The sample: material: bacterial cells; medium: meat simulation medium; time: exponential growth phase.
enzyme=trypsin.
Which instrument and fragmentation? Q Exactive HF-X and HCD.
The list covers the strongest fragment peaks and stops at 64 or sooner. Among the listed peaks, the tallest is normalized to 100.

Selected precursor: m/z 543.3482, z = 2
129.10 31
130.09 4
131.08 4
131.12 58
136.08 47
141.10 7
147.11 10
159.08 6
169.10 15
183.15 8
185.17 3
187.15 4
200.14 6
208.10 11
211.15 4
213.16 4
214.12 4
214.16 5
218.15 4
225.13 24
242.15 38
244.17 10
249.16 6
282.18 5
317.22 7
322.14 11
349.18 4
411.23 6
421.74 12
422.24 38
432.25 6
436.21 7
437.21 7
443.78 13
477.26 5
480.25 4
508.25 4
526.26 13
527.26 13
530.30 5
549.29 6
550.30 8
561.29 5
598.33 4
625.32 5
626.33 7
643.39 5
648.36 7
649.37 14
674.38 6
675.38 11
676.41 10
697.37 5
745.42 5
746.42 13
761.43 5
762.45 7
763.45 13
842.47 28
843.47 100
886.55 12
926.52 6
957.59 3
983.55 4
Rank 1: KAPIYGVLPK (almost certain, 99%)
Modifications: none
Theoretical neutral mass: 1084.6645 Da
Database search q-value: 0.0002
Protein match: YqgU-like 6-bladed beta-propeller domain-containing protein (RAK27_06250, A0AAW9JRM1)
Position in protein: 288-297
Organism: Carnobacterium maltaromaticum
Neutral mass: 1084.682 Da
What each peak is: 147.11 = y1 | 244.17 = y2 | 676.41 = y6 | 886.55 = y8 | 443.78 = y8^2 | 957.59 = y9 | 200.14 = b2 | 129.10 = y1-H2O | 130.09 = y1-NH3 | 136.08 = immonium Y
Likely also present: LQPALEDVAK, charge 2, m/z 542.31; its peaks: 218.15 = y2 | 242.15 = b2 | 317.22 = y3 | 432.25 = y4 | 561.29 = y5 | 674.38 = y6 | 745.42 = y7 | 842.47 = y8